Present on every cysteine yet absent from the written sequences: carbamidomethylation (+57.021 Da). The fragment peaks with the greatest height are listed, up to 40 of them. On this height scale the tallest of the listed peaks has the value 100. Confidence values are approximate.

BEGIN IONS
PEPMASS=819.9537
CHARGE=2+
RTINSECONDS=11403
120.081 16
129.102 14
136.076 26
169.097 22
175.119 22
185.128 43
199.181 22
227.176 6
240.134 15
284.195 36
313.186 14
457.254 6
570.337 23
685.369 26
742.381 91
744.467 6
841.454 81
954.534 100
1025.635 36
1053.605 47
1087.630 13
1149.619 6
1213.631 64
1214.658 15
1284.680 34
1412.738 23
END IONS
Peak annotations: internal PA = 169.10, y1+ = 175.12, a2+ = 199.18, b2+ = 227.18, b3+ = 284.20, internal LGAA = 313.19, y4+ = 457.25, y5+ = 570.34, b7+ = 685.37, y7+ = 742.38, y8+ = 841.45, b10+ = 954.53, y10+ = 1053.61, y11+ = 1213.63, y12+ = 1284.68, y14+ = 1412.74
Candidates:
#1 LLGAACVIVGDLNPAR - 0.99
Molecular formula: C71H123N21O21S | Monoisotopic mass: 1637.8923 Da | Bond coverage: 12 of 15 | Precursor neutral mass: 1637.893 Da | Residues the ladder does not order: N13-A15

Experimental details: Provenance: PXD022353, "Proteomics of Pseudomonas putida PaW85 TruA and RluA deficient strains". Sample source (organism): Pseudomonas putida KT2440. Sample details: strain: PaW85 (KT2440 isogenic); material: whole cells; genotype: truA deletion; medium: M9 glucose + casamino acids; time: mid-log phase. The enzyme used for digestion was trypsin. MS/MS acquired on LTQ Orbitrap XL.